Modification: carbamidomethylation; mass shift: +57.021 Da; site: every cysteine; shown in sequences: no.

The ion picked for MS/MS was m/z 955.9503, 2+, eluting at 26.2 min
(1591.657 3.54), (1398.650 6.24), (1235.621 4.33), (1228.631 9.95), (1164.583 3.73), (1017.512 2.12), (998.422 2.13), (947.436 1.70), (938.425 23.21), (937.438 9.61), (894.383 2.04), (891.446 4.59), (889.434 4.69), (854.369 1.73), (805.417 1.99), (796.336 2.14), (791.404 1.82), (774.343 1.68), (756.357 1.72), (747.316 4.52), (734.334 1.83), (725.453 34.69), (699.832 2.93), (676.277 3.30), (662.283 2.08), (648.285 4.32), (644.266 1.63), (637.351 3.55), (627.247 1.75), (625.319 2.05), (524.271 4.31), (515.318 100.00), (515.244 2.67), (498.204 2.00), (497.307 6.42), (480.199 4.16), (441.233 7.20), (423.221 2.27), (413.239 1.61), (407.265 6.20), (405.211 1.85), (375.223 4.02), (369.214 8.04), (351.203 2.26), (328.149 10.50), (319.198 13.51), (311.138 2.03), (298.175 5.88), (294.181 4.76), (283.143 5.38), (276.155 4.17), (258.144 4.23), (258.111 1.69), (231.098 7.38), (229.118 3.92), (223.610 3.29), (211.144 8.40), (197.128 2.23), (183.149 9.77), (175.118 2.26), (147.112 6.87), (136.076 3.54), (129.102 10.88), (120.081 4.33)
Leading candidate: FYNNHAFKEQEQVEK
Confidence in the match: probable, 90%
Formula: C86H123N23O27
Theoretical neutral mass: 1909.8959 Da
Precursor mass error: -5.1 ppm
Matched intensity: 17%
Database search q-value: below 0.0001
Organism: Mus musculus
Observed mass: 1909.886 Da
Fragment assignments:
(1591.657 3.54) = n/a, (1398.650 6.24) = n/a, (1235.621 4.33) = y(10), (1228.631 9.95) = n/a, (1164.583 3.73) = y(9), (1017.512 2.12) = y(8), (998.422 2.13) = n/a, (947.436 1.70) = prec-NH3++, (938.425 23.21) = n/a, (937.438 9.61) = n/a, (894.383 2.04) = b(7), (891.446 4.59) = n/a, (889.434 4.69) = n/a, (854.369 1.73) = n/a, (805.417 1.99) = n/a, (796.336 2.14) = n/a, (791.404 1.82) = n/a, (774.343 1.68) = n/a, (756.357 1.72) = n/a, (747.316 4.52) = b(6), (734.334 1.83) = n/a, (725.453 34.69) = n/a, (699.832 2.93) = n/a, (676.277 3.30) = b(5), (662.283 2.08) = n/a, (648.285 4.32) = a(5), (644.266 1.63) = n/a, (637.351 3.55) = n/a, (627.247 1.75) = n/a, (625.319 2.05) = n/a, (524.271 4.31) = n/a, (515.318 100.00) = n/a, (515.244 2.67) = n/a, (498.204 2.00) = n/a, (497.307 6.42) = n/a, (480.199 4.16) = n/a, (441.233 7.20) = n/a, (423.221 2.27) = n/a, (413.239 1.61) = n/a, (407.265 6.20) = n/a, (405.211 1.85) = n/a, (375.223 4.02) = y(3), (369.214 8.04) = n/a, (351.203 2.26) = n/a, (328.149 10.50) = n/a, (319.198 13.51) = n/a, (311.138 2.03) = b(2), (298.175 5.88) = n/a, (294.181 4.76) = n/a, (283.143 5.38) = a(2), (276.155 4.17) = y(2), (258.144 4.23) = y(2)-H2O, (258.111 1.69) = n/a, (231.098 7.38) = n/a, (229.118 3.92) = n/a, (223.610 3.29) = n/a, (211.144 8.40) = n/a, (197.128 2.23) = n/a, (183.149 9.77) = n/a, (175.118 2.26) = n/a, (147.112 6.87) = y(1), (136.076 3.54) = immonium Y, (129.102 10.88) = y(1)-H2O, (120.081 4.33) = immonium F

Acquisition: The analysed material came from Mus musculus. Conditions of this sample: material: male germ cells; time: round spermatids; fraction: fraction 1. Digestion: trypsin. Mass spectrometer Q Exactive HF, fragmentation HCD.